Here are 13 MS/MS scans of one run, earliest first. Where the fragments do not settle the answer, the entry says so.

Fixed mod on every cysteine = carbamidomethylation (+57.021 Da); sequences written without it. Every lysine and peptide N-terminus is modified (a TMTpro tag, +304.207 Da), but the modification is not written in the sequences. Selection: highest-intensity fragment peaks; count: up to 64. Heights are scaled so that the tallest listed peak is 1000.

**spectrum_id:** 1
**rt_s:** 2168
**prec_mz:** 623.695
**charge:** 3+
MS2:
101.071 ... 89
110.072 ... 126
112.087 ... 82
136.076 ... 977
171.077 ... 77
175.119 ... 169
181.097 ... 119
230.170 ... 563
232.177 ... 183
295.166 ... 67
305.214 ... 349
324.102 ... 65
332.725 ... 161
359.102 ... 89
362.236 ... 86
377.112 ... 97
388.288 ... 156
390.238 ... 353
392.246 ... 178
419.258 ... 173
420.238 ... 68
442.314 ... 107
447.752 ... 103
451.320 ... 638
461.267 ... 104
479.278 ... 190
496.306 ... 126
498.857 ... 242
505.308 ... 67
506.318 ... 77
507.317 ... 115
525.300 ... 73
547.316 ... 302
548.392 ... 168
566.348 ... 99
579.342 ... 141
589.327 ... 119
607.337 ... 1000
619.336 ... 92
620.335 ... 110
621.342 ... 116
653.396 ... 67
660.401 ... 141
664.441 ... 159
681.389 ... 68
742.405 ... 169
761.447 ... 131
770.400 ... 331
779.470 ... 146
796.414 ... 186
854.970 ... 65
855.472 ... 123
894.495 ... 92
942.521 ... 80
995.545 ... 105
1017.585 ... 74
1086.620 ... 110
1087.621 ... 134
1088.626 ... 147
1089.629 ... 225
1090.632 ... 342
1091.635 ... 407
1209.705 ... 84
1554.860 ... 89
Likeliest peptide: NQITITN(+0.98)DKGR (high, 90%)
Ions assigned: y1 at 175.119, y3 at 664.441, y3++ at 332.725, y4 at 779.470, y4++ at 390.238, y5 at 894.495, y5++ at 447.752, y6 at 995.545, b1 at 419.258, b2 at 547.316, b3 at 660.401, b4 at 761.447, Imm-Q at 101.071, Imm-R-NH3 at 112.087, cleaved tag at 305.214

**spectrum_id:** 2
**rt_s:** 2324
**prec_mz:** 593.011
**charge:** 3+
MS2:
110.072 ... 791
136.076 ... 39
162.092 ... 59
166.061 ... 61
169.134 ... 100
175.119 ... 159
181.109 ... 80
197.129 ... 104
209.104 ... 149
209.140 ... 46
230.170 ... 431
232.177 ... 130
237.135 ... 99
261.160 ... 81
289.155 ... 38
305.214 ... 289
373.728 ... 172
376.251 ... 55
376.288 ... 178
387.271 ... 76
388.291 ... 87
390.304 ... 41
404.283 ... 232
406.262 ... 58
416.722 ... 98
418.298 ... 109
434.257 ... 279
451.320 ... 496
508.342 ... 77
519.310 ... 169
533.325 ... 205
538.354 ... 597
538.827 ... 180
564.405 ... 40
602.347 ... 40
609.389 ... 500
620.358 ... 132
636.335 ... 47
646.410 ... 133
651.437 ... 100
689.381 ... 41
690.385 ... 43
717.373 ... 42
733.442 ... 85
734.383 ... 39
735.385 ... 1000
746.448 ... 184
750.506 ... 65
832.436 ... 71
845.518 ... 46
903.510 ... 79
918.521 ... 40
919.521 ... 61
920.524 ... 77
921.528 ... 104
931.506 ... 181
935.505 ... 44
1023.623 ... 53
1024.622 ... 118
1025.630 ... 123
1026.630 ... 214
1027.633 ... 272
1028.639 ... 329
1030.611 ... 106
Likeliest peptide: VDTDPVVHASK selected as M+1 (very high, 99%)
Ions assigned: y1 at 451.320, y2 at 538.354, y3 at 609.389, y4 at 746.448, y4++ at 373.728, y5 at 845.518, b1 at 404.283, b2 at 519.310, b3 at 620.358, b4 at 735.385, b5 at 832.436, b6 at 931.506, y7-H2O at 1023.623, b3-H2O at 602.347, b4-H2O at 717.373, a1 at 376.288, a6 at 903.510, int. PV-CO at 169.134, int. HA-CO at 181.109, int. PV at 197.129, int. HA at 209.104, int. VH-CO at 209.140, int. VH at 237.135, Imm-H at 110.072, cleaved tag at 305.214, y7-H2O isotope at 1024.622, y7-H2O 2nd isotope at 1025.630

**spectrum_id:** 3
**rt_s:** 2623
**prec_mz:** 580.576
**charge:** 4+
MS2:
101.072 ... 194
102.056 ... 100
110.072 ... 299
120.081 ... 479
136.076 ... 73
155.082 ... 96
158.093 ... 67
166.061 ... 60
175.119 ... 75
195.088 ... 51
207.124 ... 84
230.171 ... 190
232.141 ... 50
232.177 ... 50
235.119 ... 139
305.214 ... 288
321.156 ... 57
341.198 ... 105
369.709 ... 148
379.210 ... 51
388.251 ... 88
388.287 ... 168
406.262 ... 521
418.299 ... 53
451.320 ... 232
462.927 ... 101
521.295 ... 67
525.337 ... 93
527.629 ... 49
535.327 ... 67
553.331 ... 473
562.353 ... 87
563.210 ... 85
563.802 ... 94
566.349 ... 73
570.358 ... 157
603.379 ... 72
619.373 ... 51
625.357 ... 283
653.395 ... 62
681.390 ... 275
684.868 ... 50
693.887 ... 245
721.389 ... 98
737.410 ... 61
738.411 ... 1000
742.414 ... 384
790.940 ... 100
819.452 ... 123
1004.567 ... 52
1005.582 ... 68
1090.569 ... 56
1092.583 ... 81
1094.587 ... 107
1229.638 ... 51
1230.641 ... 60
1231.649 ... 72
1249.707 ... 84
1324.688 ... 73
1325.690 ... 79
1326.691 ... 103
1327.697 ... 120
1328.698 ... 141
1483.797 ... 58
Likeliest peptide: TFQGPPHGIQ(+0.98)VERDK selected as M+1 (high, 90%)
Ions assigned: y1 at 451.320, y2 at 566.349, y8 at 1249.707, y8++ at 625.357, y9++ at 693.887, y9+++ at 462.927, y10++ at 742.414, y11++ at 790.940, y11+++ at 527.629, y12++ at 819.452, b1 at 406.262, b2 at 553.331, b3 at 681.390, b4 at 738.411, b8++ at 563.802, b10++ at 684.868, b4-NH3 at 721.389, a2 at 525.337, a3 at 653.395, int. GP at 155.082, int. HG at 195.088, int. PH-CO at 207.124, int. PH at 235.119, Imm-Q at 101.072, Imm-E at 102.056, Imm-H at 110.072, Imm-F at 120.081, cleaved tag at 305.214

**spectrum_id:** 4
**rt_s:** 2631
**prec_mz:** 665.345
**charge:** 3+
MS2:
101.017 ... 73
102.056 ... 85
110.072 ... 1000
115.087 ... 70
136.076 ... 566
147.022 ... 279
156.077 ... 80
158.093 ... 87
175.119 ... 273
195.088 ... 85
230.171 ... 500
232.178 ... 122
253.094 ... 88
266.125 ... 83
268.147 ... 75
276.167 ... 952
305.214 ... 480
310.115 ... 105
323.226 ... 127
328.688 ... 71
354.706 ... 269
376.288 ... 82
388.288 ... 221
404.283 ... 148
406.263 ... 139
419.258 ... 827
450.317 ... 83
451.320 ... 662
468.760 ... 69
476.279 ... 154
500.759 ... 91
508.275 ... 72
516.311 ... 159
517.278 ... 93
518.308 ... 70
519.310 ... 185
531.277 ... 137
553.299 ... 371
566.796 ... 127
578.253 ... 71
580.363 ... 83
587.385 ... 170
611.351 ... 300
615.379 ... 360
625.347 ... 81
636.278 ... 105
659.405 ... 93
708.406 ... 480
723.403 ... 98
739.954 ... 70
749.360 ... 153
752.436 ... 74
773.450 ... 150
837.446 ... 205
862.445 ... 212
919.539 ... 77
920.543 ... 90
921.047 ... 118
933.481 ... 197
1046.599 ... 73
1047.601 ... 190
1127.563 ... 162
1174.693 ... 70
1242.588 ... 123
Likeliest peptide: NPVHN(+0.98)GHALLMNDTR (very high, 99%)
Ions assigned: y1 at 175.119, y2 at 276.167, y5 at 636.278, y6 at 749.360, y7 at 862.445, y8 at 933.481, y10 at 1127.563, y11 at 1242.588, b1 at 419.258, b2 at 516.311, b3 at 615.379, b4 at 752.436, b7++ at 531.277, b8++ at 566.796, y1-NH3 at 158.093, a3 at 587.385, int. GHA at 266.125, int. HN(+0.98)G at 310.115, Imm-H at 110.072, cleaved tag at 305.214

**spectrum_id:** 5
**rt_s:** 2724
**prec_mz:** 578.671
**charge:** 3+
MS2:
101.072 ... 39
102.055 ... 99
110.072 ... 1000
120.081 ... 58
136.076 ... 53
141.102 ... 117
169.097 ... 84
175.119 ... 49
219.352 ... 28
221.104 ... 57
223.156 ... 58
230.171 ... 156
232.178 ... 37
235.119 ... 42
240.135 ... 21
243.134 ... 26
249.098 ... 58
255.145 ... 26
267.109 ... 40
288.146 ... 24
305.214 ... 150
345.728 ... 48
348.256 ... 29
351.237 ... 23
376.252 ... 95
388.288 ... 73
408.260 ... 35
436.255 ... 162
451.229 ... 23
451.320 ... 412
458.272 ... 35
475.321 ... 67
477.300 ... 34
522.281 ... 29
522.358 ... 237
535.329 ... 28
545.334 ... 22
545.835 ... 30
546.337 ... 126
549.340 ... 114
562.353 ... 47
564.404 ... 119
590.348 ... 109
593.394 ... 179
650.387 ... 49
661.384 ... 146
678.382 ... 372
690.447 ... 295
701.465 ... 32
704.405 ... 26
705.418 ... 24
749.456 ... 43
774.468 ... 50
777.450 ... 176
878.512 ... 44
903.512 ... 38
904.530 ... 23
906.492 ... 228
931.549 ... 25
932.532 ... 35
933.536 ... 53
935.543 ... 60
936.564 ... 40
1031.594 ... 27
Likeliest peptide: MLEVEHPAAK selected as M+1 (very high, 99%)
Ions assigned: y1 at 451.320, y2 at 522.358, y3 at 593.394, y4 at 690.447, y4++ at 345.728, b1 at 436.255, b2 at 549.340, b3 at 678.382, b4 at 777.450, b5 at 906.492, b6++ at 522.281, a1 at 408.260, a3 at 650.387, a4 at 749.456, int. PA-CO at 141.102, int. PA at 169.097, int. HP at 235.119, int. PAA at 240.135, int. LE at 243.134, int. EH-H2O at 249.098, int. EH at 267.109, Imm-E at 102.055, Imm-H at 110.072, cleaved tag at 305.214

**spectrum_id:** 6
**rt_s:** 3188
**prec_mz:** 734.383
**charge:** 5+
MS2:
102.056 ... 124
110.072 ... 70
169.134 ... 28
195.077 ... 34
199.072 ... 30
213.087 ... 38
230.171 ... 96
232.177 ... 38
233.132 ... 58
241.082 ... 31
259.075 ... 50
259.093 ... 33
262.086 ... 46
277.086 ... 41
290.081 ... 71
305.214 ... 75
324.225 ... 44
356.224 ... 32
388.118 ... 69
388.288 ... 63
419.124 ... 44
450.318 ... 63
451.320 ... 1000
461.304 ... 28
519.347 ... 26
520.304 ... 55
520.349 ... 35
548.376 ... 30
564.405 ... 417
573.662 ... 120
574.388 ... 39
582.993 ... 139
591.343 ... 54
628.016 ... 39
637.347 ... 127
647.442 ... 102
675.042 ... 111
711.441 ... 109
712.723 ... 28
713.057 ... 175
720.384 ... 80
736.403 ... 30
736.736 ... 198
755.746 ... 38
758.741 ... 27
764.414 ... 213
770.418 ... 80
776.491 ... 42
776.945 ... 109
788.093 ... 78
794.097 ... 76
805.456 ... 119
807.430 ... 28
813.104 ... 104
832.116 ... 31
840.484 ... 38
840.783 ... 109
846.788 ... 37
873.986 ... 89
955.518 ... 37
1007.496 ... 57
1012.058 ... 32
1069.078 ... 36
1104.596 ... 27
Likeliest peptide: SQAETGEIKGHYLNATAGTCEEM(+15.99)IK selected as M+1 (low, 50%) or SQAETGEIKGHYLNATAGTCEEM(+15.99)LK selected as M+1 (low, 50%)
Ions assigned, assuming the first: y1 at 451.320, y2 at 564.405, y3 at 711.441, y3++ at 356.224, y4 at 840.484, b2 at 520.304, b3 at 591.343, b4 at 720.384, b7 at 1007.496, b9++ at 776.945, b10++ at 805.456, b11++ at 873.986, b11+++ at 582.993, b12++ at 955.518, b12+++ at 637.347, b13++ at 1012.058, b13+++ at 675.042, b14++ at 1069.078, b14+++ at 713.057, b15++ at 1104.596, b15+++ at 736.736, b16+++ at 770.418, b17+++ at 794.097, b18+++ at 813.104, b19+++ at 846.788, y3-CH4SO at 647.442, y3-CH4SO++ at 324.225, int. EE-H2O at 241.082, int. EM(+15.99)-H2O at 259.075, int. EE at 259.093, int. TC at 262.086, int. EM(+15.99) at 277.086, int. CE at 290.081, int. CEE at 419.124, Imm-E at 102.056, Imm-H at 110.072, cleaved tag at 305.214

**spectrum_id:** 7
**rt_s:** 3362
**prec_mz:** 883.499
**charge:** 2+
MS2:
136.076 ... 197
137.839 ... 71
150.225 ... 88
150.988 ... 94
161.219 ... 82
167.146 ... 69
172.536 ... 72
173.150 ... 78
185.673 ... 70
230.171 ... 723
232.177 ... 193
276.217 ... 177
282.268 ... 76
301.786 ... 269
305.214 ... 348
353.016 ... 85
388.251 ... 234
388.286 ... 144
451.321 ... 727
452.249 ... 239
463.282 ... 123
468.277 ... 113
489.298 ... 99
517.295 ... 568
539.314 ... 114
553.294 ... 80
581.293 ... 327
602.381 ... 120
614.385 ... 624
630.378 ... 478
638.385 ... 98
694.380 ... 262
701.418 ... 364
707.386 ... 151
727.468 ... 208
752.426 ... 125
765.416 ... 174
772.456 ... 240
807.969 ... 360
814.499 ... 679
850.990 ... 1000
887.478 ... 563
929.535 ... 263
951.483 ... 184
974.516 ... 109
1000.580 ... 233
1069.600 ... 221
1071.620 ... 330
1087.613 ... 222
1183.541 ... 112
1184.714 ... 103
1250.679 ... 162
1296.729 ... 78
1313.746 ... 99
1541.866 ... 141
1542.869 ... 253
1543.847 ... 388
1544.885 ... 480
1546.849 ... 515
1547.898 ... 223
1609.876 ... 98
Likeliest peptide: M(+15.99)EIAADSLYK selected as M+1 (high, 90%)
Ions assigned: y1 at 451.321, y2 at 614.385, y3 at 727.468, y4 at 814.499, y5 at 929.535, y6 at 1000.580, y7 at 1071.620, y9 at 1313.746, b1 at 452.249, b2 at 581.293, b3 at 694.380, b4 at 765.416, b6 at 951.483, b2-CH4SO at 517.295, b3-CH4SO at 630.378, b4-CH4SO at 701.418, b5-CH4SO at 772.456, b6-CH4SO at 887.478, b7-CH4SO at 974.516, a2 at 553.294, prec-CH4SO++ at 850.990, Imm-Y at 136.076, cleaved tag at 305.214

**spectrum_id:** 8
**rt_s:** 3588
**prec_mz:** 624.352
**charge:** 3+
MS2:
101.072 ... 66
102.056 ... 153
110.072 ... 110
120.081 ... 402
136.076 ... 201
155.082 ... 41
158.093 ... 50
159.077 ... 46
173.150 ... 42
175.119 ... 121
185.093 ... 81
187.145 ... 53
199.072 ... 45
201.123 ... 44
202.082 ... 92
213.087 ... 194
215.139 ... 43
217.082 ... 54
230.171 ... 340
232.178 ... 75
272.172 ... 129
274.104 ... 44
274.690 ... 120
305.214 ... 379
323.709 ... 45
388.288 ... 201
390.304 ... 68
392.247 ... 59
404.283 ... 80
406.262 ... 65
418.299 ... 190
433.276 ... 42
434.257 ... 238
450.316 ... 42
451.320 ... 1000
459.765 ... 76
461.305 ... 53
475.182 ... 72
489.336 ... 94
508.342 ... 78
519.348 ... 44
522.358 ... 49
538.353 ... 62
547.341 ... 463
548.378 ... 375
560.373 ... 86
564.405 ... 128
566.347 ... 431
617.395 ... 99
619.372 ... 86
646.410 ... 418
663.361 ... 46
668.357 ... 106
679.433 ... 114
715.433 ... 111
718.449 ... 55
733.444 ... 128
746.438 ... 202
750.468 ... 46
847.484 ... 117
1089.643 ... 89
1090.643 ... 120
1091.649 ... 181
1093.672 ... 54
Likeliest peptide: ELVSNASDALDK selected as M+1 (very high, 99%)
Ions assigned: y1 at 451.320, y2 at 566.347, y3 at 679.433, y4 at 750.468, b1 at 434.257, b2 at 547.341, b3 at 646.410, b4 at 733.444, b5 at 847.484, b4-H2O at 715.433, a1 at 406.262, a2 at 519.348, int. ASD at 274.104, Imm-E at 102.056, cleaved tag at 305.214

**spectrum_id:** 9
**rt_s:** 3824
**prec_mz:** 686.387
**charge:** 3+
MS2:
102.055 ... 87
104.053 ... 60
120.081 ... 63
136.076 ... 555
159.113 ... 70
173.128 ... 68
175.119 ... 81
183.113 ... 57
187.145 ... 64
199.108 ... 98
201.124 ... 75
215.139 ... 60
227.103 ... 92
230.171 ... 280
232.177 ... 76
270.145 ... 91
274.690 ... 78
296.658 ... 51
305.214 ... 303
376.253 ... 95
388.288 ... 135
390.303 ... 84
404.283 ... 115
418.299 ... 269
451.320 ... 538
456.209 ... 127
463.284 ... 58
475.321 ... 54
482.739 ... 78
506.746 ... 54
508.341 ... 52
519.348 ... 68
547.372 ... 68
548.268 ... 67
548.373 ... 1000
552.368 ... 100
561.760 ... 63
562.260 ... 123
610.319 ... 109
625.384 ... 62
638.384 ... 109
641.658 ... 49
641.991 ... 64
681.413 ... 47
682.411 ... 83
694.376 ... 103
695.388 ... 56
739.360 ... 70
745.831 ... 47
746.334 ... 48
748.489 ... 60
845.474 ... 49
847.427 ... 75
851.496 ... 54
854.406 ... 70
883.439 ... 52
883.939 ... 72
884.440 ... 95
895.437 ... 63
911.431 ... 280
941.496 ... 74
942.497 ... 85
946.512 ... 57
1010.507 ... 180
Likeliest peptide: ASM(+15.99)EN(+0.98)GVLSVTVPK (high, 90%)
Ions assigned: y1 at 451.320, y2 at 548.373, y2++ at 274.690, y4 at 748.489, b1 at 376.253, b2 at 463.284, b3 at 610.319, b4 at 739.360, Imm-E at 102.055, Imm-M at 104.053, cleaved tag at 305.214

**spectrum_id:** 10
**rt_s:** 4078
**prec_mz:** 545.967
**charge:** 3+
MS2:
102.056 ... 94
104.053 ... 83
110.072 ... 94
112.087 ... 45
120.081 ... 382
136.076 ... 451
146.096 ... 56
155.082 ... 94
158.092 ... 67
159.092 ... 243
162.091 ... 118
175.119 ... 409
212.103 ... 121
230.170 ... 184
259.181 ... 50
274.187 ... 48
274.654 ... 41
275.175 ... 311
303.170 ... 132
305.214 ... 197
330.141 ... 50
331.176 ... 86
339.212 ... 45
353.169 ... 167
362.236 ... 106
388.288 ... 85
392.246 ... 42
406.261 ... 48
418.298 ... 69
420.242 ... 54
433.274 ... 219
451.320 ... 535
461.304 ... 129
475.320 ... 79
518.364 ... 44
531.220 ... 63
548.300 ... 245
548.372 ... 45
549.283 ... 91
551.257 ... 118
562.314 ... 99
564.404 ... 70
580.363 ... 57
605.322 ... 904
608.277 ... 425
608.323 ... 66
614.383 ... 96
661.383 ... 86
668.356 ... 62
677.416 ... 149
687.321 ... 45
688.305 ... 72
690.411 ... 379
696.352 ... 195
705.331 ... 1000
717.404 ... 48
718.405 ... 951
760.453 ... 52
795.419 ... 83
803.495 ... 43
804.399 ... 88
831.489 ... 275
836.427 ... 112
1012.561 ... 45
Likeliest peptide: GADGILVPGGFGDR selected as M+1 (very high, 99%)
Ions assigned: y1 at 175.119, y5 at 551.257, y6 at 608.277, y7 at 705.331, y7++ at 353.169, y8 at 804.399, b1 at 362.236, b2 at 433.274, b3 at 548.300, b4 at 605.322, b5 at 718.405, b6 at 831.489, y1-NH3 at 158.092, y3-NH3 at 330.141, y7-H2O at 687.321, y7-NH3 at 688.305, y10-H2O at 1012.561, a5 at 690.411, a6 at 803.495, int. PG at 155.082, int. PGG at 212.103, int. PGGFGD at 531.220, Imm-R-NH3 at 112.087, Imm-F at 120.081, cleaved tag at 305.214

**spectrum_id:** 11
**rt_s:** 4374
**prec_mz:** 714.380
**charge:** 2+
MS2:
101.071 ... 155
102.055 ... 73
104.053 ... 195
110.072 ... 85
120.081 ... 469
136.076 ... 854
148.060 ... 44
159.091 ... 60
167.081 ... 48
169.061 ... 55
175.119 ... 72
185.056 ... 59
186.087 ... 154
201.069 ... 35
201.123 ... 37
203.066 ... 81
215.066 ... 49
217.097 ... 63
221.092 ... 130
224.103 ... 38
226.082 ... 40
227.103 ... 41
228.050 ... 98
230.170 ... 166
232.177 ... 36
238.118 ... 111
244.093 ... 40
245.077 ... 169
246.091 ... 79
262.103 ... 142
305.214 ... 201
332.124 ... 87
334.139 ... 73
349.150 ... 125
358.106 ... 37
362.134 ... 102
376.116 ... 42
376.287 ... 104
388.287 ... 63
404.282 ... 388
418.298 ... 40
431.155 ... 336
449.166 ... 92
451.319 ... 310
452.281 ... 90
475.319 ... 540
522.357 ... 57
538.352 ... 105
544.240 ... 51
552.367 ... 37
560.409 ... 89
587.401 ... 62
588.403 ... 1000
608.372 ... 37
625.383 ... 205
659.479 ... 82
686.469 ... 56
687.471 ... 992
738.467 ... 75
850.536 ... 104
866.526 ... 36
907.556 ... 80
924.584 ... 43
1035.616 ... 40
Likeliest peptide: VALVYGQMNE (very high, 99%)
Ions assigned: y1 at 148.060, y2 at 262.103, b1 at 404.282, b2 at 475.319, b3 at 588.403, b4 at 687.471, b5 at 850.536, b6 at 907.556, b7 at 1035.616, y2-H2O at 244.093, y2-NH3 at 245.077, y3-NH3 at 376.116, a1 at 376.287, a3 at 560.409, a4 at 659.479, int. GQ at 186.087, int. YG at 221.092, int. MN at 246.091, int. YGQ at 349.150, Imm-Q at 101.071, Imm-E at 102.055, Imm-M at 104.053, Imm-Y at 136.076, cleaved tag at 305.214

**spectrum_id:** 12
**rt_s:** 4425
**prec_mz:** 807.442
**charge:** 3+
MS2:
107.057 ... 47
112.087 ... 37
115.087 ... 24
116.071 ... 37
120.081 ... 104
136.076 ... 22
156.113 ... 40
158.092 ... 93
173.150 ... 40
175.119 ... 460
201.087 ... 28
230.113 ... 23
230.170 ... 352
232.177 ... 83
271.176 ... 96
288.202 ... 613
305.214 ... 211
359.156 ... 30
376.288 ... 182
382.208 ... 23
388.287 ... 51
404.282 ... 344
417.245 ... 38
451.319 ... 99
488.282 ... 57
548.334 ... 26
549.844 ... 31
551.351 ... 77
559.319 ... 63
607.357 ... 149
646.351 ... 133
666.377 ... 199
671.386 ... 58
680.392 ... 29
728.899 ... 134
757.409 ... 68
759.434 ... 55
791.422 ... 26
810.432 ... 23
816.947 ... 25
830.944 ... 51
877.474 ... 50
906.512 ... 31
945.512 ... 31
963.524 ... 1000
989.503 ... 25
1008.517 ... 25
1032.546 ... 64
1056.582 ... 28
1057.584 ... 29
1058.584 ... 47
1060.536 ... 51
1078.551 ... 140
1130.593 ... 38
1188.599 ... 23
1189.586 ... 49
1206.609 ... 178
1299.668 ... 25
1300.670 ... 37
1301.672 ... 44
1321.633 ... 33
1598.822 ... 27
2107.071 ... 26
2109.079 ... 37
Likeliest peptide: VFDKDQN(+0.98)GFISAAELR selected as M+1 (high, 90%)
Ions assigned: y1 at 175.119, y2 at 288.202, y3 at 417.245, y4 at 488.282, y5 at 559.319, y6 at 646.351, y7 at 759.434, y9 at 963.524, y10 at 1078.551, y11 at 1206.609, y12 at 1321.633, y13++ at 877.474, y15++ at 1008.517, b1 at 404.282, b2 at 551.351, b3 at 666.377, b4++ at 549.844, b5++ at 607.357, b6++ at 671.386, b7++ at 728.899, b8++ at 757.409, b9++ at 830.944, y1-NH3 at 158.092, y2-NH3 at 271.176, y9-H2O at 945.512, y10-H2O at 1060.536, y11-H2O at 1188.599, y11-NH3 at 1189.586, a1 at 376.288, int. AE at 201.087, int. SAA at 230.113, int. SAAE at 359.156, int. DK at 548.334, int. DKDQ at 791.422, int. FDKD at 810.432, Imm-R-NH3 at 112.087, Imm-F at 120.081, cleaved tag at 305.214

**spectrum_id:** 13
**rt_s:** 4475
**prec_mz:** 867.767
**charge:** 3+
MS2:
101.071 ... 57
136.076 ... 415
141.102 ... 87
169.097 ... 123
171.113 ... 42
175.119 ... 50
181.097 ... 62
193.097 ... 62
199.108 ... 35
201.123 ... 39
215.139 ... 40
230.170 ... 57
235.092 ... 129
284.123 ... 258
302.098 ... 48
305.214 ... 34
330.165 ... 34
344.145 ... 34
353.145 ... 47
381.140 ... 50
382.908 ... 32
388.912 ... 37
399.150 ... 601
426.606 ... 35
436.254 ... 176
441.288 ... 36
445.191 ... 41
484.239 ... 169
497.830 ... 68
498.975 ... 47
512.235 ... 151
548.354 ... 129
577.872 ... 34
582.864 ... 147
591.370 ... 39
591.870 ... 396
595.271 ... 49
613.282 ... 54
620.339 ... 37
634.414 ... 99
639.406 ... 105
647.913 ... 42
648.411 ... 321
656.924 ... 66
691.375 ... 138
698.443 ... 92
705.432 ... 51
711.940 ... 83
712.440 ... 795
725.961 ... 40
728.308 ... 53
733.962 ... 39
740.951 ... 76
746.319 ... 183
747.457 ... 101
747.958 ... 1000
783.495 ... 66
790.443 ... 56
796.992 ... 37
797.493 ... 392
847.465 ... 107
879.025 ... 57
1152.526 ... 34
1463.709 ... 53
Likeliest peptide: MPSAVGYQPTLSTEMGTLQ(+0.98)ER (low, 60%)
Ions assigned: y1 at 175.119, y10 at 1152.526, y13 at 1463.709, b1 at 436.254, b3 at 620.339, b4 at 691.375, b5 at 790.443, b6 at 847.465, Imm-Q at 101.071, Imm-Y at 136.076, cleaved tag at 305.214

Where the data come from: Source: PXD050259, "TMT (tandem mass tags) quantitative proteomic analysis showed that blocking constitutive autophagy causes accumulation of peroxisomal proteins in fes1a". Species sampled: Arabidopsis thaliana. Nine-day-old seedlings were lysed in SDT buffer, digested with trypsin by FASP, and 100 µg peptides per sample were TMT-labelled. The pooled peptides were fractionated and analysed by LC-MS/MS on a Q Exactive HF. Experimental condition: material: seedlings; medium: MS solid medium. The digestion used trypsin. Fragmentation by HCD; spectra measured on Q Exactive HF.